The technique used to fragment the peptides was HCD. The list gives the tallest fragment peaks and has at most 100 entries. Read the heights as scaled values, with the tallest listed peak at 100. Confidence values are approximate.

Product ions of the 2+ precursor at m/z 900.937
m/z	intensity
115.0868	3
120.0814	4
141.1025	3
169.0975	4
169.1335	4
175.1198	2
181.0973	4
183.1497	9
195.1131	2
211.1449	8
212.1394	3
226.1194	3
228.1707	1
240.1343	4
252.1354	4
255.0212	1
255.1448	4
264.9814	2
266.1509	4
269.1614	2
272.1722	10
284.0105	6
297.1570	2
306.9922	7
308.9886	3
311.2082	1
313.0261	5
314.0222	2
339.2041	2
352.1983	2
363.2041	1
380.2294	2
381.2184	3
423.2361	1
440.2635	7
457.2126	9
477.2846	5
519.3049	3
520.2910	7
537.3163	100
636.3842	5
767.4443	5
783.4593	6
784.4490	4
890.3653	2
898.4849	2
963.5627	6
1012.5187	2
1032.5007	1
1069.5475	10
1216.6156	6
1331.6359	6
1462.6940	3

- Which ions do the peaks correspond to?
  175.1198 = y1 +R, 272.1722 = y2 +P, 440.2635 = y4 +PA, 537.3163 = y5 +P, 636.3842 = y6 +V, 783.4593 = y7 +F, 898.4849 = y8 +D, 1012.5187 = y9 +N, 1069.5475 = y10 +G, 1216.6156 = y11 +F, 1331.6359 = y12 +D, 1462.6940 = y13 +M, 226.1194 = b3 +GAP, 339.2041 = b4 +L, 255.1448 = y2-NH3, 423.2361 = y4-NH3, 520.2910 = y5-NH3, 311.2082 = a4, 141.1025 = int. AP-CO, 169.0975 = int. AP, 183.1497 = int. PL-CO, 195.1131 = int. PP, 211.1449 = int. PL, 266.1509 = int. PPA, 363.2041 = int. PPAP, 457.2126 = int. PLMD, 120.0814 = immonium F

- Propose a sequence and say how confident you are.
  * GAPLMDFGNDFVPPAPR, probable

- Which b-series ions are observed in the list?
  b3 and b4.